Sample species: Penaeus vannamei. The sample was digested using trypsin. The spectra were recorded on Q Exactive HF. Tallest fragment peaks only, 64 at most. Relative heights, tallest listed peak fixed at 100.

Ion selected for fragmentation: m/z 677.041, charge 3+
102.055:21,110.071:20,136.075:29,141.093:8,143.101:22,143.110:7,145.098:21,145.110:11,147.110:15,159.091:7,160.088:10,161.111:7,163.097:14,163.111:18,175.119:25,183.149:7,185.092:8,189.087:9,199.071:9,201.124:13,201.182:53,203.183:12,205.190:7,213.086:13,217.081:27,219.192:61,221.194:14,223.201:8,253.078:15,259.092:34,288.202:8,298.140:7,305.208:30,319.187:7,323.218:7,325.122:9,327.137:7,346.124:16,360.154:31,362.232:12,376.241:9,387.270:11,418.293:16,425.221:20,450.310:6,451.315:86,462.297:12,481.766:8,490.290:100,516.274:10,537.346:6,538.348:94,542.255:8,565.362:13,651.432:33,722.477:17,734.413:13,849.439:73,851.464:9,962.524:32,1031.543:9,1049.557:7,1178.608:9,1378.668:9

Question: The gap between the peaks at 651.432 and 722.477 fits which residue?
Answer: Measured gap 71.045 versus residue mass 71.037: a match to alanine (A).

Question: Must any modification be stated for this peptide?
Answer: Yes. Present: an iTRAQ 8-plex tag on the N-terminus and an iTRAQ 8-plex tag on K13.

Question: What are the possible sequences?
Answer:
  [+304.2054]-GQPFDISEEALSK[+304.2054], probability 0.99

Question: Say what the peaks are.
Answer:
* 102.055 = imm E
* 346.124 = internal SEE
* 360.154 = internal PFD
* 362.232 = b1
* 451.315 = y1
* 462.297 = a2
* 490.290 = b2
* 538.348 = y2
* 651.432 = y3
* 722.477 = y4
* 734.413 = b4
* 849.439 = b5
* 962.524 = b6
* 1031.543 = b7-H2O
* 1049.557 = b7
* 1178.608 = b8
* 1378.668 = b10